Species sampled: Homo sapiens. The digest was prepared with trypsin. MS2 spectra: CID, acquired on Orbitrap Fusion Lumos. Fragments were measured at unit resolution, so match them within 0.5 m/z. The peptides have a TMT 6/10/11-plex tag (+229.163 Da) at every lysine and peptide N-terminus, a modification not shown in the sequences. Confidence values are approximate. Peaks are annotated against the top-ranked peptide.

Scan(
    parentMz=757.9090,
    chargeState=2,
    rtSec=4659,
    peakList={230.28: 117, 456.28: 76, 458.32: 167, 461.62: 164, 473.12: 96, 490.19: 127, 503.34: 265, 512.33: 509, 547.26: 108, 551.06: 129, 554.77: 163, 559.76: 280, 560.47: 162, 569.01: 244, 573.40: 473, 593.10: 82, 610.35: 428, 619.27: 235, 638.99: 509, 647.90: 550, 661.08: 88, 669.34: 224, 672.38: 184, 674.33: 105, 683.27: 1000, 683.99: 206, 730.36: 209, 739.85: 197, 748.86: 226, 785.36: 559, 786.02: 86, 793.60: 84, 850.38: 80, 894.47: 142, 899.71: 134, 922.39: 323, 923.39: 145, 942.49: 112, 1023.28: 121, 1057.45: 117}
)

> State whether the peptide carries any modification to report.
No, none to report.

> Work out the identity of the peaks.
m/z 593.10: y6
m/z 730.36: y7
m/z 942.49: y9
m/z 1057.45: y10
m/z 458.32: b2
m/z 573.40: b3
m/z 672.38: b4
m/z 785.36: b5
m/z 922.39: b6
m/z 512.33: b7^2
m/z 569.01: b8^2
m/z 647.90: b10^2
m/z 683.27: b11^2
m/z 748.86: precursor-H2O^2
m/z 923.39: b6 isotope

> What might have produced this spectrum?
IDDVLHTLTGAM (99%)